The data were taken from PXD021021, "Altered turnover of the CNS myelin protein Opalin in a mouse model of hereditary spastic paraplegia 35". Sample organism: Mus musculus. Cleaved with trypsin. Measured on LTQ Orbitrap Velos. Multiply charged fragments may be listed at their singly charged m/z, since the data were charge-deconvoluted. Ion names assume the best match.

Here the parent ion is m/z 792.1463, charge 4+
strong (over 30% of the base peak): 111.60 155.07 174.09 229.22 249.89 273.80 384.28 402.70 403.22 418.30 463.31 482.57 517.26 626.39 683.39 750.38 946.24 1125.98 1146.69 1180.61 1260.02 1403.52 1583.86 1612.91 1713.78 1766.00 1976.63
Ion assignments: 463.31 y2 | 683.39 y4 | 750.38 b4
Proposed peptide: (tmt)-AC(pam)QFPVSLLEEC(pam)SGVTDANFGYSK(tmt) 60% / anything else 40%
Neutral mass: 3164.556 Da